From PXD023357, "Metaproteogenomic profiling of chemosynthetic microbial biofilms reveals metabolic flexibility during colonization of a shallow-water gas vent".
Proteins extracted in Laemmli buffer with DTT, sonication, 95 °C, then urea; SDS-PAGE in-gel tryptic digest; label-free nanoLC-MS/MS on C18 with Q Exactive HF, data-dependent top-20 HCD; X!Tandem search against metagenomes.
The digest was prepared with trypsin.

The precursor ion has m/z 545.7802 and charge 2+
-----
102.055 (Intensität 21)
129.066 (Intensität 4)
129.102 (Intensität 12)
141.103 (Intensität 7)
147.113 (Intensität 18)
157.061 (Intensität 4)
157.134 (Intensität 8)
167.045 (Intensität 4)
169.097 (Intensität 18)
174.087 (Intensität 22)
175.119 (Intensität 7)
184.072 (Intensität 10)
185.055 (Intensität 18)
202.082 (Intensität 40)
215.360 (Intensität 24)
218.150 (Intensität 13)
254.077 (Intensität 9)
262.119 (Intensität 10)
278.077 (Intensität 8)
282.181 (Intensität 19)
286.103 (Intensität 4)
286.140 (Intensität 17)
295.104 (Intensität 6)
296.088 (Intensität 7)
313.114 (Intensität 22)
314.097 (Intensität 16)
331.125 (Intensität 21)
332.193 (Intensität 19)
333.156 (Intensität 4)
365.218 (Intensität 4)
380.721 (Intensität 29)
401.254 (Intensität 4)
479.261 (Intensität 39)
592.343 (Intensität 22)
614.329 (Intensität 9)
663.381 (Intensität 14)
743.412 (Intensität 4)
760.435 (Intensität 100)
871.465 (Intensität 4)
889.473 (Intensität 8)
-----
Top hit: NSEPAIFNAK
How sure: 99%
Elemental formula: C48H75N13O16
Mass error: +0.3 ppm
Share of listed intensity explained: 83%
Bonds covered: 8 of 9
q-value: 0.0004
Interpreted peaks:
mz,ion
102.06,Imm-E
129.10,y1-H2O
141.10,int. PA-CO
147.11,y1
169.10,int. PA
174.09,a2
184.07,b2-H2O
185.06,b2-NH3
202.08,b2
218.15,y2
262.12,int. FN
282.18,int. PAI
313.11,b3-H2O
314.10,b3-NH3
331.13,b3
332.19,y3
333.16,int. FNA
380.72,y7(2+)
479.26,y4
592.34,y5
614.33,int. PAIFNA
663.38,y6
743.41,y7-NH3
760.44,y7
871.47,y8-H2O
889.47,y8